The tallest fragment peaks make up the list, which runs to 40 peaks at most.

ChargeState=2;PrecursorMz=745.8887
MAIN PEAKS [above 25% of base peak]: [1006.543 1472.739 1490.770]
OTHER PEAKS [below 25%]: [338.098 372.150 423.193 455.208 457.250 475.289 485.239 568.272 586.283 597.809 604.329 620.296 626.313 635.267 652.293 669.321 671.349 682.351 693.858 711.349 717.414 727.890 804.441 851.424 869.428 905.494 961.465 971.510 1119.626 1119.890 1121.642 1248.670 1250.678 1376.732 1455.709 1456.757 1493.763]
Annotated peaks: parent 1490.77, y9 1006.54, y8 905.49, y7 804.44, y10 1119.63, y11 1248.67, b3 372.15, b5 586.28, y5 604.33, b6-H2O 669.32, b4 485.24, y6 717.41, b8-H2O 869.43, y12 1376.73, y4 475.29, b5-H2O 568.27
Hits:
1) NQELTTSIETINK, probability 0.99
Precursor mass error: +0.3 ppm | Matched intensity: 70% | Bonds covered: 9 of 12 | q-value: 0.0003 | Protein match: Uncharacterized protein (L914_05647, W2H5L1) | Protein positions: 473-485 | Measured neutral mass: 1489.763 Da | Order taken from the database: T10-K13

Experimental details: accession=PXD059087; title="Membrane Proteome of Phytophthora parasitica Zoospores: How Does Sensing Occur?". Species of origin: Phytophthora nicotianae. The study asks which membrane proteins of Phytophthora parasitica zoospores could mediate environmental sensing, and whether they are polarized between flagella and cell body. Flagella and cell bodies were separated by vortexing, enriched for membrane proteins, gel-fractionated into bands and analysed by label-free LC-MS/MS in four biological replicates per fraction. Cleaved with trypsin. These spectra were measured on timsTOF Pro.